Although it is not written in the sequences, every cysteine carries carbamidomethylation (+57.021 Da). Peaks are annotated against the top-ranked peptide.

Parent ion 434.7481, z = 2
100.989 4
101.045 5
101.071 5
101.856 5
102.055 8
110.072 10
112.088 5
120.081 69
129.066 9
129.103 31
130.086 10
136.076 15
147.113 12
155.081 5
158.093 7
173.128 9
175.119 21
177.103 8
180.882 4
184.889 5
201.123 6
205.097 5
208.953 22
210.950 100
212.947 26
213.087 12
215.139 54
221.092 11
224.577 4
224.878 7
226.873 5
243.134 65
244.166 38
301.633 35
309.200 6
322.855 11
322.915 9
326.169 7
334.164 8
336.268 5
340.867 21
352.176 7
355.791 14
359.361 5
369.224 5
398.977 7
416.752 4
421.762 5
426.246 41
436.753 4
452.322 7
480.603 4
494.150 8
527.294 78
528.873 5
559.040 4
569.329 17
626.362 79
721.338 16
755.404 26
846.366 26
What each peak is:
* 175.119 = y1
* 369.224 = y3
* 426.246 = y4
* 527.294 = y5
* 626.362 = y6
* 755.404 = y7
* 243.134 = b2
* 158.093 = y1-NH3
* 215.139 = a2
* 102.055 = imm(E)
* 112.088 = imm(R-NH3)
What it could be:
  LEVTGPPR [99%]
Modifications: none
Precursor mass error: +0.3 ppm
Share of listed intensity explained: 37%
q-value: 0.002
Order taken from the database: none

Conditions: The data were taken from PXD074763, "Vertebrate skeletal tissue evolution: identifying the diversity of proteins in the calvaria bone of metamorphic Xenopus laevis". Sample species: Xenopus laevis. Stage NF60 calvaria cleaned with collagenase/trypsin and dried, chondroitinase-treated, then extracted sequentially with 4 M guanidine (E1) and 0.5 M EDTA (E2). SP3 cleanup and trypsin digestion, reversed-phase nanoLC on UltiMate 3000 with Q Exactive HF-X, HCD. The sample: material: calvaria bone (frontoparietal); time: stage NF60 (metamorphic tadpole). Cleaved with trypsin. Acquisition instrument: Q Exactive HF-X. Multiply charged fragments may be listed at their singly charged m/z, since the data were charge-deconvoluted.